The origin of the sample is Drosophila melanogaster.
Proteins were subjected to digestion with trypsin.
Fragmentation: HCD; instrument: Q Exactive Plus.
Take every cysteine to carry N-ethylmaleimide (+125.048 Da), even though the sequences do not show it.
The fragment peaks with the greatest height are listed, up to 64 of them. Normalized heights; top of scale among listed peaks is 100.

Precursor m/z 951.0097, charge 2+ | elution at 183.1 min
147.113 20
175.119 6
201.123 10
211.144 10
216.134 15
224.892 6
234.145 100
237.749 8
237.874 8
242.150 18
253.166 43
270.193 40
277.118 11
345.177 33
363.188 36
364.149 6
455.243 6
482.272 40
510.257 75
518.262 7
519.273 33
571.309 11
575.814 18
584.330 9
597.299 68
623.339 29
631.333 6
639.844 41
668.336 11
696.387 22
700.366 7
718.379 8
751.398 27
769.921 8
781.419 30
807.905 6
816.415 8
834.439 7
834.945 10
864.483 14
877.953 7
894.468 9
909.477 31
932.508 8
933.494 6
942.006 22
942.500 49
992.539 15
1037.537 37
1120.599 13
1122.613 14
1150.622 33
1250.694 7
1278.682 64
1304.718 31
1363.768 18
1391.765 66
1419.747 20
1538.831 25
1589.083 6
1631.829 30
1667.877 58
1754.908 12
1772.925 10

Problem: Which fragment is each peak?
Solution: 147.113 (y1 +K); 234.145 (y2 +S); 363.188 (y3 +E); 510.257 (y4 +F); 623.339 (y5 +I); 751.398 (y6 +Q); 864.483 (y7 +L); 992.539 (y8 +Q); 1120.599 (y9 +Q); 1304.718 (y11 +AL); 1419.747 (y12 +D); 1631.829 (y14 +PD); 816.415 (y14²⁺); 894.468 (y15²⁺ +R); 270.193 (b2 +IR); 482.272 (b4 +PD); 597.299 (b5 +D); 668.336 (b6 +A); 781.419 (b7 +L); 909.477 (b8 +Q); 455.243 (b8²⁺); 1037.537 (b9 +Q); 519.273 (b9²⁺); 1150.622 (b10 +L); 575.814 (b10²⁺); 1278.682 (b11 +Q); 639.844 (b11²⁺); 1391.765 (b12 +I); 696.387 (b12²⁺); 1538.831 (b13 +F); 769.921 (b13²⁺); 1667.877 (b14 +E); 834.439 (b14²⁺); 1754.908 (b15 +S); 877.953 (b15²⁺); 216.134 (y2-H2O); 345.177 (y3-H2O); 807.905 (y14-NH3²⁺); 253.166 (b2-NH3); 631.333 (b11-NH3²⁺); 1250.694 (a11); 1363.768 (a12); 942.006 (p-H2O²⁺); 942.500 (p-NH3²⁺); 242.150 (internal LQ); 277.118 (internal FE); 364.149 (internal FES); 518.262 (internal QIFE); 834.945 (b14²⁺ 13C)

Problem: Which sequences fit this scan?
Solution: IRPDDALQQLQIFESK
Conf.: 0.99

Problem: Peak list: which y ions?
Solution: y1, y2, y3, y4, y5, y6, y7, y8, y9, y11, y12, y14 and y15.

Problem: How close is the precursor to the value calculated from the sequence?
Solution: theoretical_mz=951.0100; error=-0.3 ppm.